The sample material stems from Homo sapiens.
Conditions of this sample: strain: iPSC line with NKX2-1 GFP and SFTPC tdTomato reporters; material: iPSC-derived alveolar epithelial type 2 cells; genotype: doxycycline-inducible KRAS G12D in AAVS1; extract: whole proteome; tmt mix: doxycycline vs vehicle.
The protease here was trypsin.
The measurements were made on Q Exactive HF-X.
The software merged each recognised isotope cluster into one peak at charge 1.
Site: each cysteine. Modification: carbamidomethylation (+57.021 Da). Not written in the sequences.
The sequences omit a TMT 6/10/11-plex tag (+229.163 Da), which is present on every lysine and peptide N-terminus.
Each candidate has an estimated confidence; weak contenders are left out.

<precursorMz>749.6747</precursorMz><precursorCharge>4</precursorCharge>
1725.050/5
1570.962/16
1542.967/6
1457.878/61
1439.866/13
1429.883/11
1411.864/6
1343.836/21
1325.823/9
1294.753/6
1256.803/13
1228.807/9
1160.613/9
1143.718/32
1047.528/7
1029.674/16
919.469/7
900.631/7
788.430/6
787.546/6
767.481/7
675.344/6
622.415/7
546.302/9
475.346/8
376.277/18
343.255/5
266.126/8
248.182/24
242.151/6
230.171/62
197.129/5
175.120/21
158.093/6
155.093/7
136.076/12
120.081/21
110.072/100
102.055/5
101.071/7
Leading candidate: ISKIENLSNLHQLQMLELGSNR (prob. 99%)
Backbone bonds with an ion: 16 of 21
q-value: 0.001
Organism: Homo sapiens
Peak annotations:
1725.050/5 = n/a
1570.962/16 = b10
1542.967/6 = a10
1457.878/61 = b9
1439.866/13 = b9-H2O
1429.883/11 = a9
1411.864/6 = n/a
1343.836/21 = b8
1325.823/9 = b8-H2O
1294.753/6 = n/a
1256.803/13 = b7
1228.807/9 = a7
1160.613/9 = y10
1143.718/32 = b6
1047.528/7 = y9
1029.674/16 = b5
919.469/7 = y8
900.631/7 = b4
788.430/6 = y7
787.546/6 = b3
767.481/7 = n/a
675.344/6 = y6
622.415/7 = n/a
546.302/9 = y5
475.346/8 = n/a
376.277/18 = n/a
343.255/5 = b1
266.126/8 = internal HQ
248.182/24 = n/a
242.151/6 = internal QL
230.171/62 = intact tag
197.129/5 = n/a
175.120/21 = y1
158.093/6 = y1-NH3
155.093/7 = n/a
136.076/12 = n/a
120.081/21 = n/a
110.072/100 = Imm-H
102.055/5 = Imm-E
101.071/7 = Imm-Q